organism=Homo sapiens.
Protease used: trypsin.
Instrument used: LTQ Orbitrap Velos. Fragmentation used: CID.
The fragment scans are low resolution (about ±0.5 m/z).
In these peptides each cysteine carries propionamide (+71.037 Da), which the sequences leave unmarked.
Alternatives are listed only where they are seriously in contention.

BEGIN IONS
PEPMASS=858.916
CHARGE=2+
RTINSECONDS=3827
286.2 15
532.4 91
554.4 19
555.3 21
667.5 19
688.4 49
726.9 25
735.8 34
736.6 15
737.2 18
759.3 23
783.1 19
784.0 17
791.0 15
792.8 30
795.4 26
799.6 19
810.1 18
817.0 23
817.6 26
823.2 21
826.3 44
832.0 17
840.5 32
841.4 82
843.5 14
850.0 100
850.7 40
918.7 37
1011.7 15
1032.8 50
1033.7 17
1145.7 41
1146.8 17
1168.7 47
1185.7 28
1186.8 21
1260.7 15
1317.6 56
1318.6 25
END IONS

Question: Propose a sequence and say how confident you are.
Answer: QATVGDINTERPGMLD (prob. 0.99)

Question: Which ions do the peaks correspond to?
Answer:
  850.0 p-H2O 2+
  532.4 y5
  1317.6 y12
  1032.8 y9
  688.4 y6
  1168.7 b11-NH3
  1145.7 y10
  918.7 y8
  792.8 b15 2+
  1185.7 b11
  795.4 y15 2+
  817.6 y7
  1318.6 y12 13C
  1186.8 b11 13C
  555.3 b6-NH3
  554.4 b6-H2O
  799.6 b8
  667.5 b7-H2O
  1033.7 y9 13C
  1146.8 y10 13C
  1011.7 b10-H2O
  1260.7 y11

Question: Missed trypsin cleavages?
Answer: It has none.

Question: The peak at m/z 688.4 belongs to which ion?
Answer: m/z 688.4: y6, the last 6 residues (RPGMLD), charge 1+.

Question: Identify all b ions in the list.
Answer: b8, b11 and b15.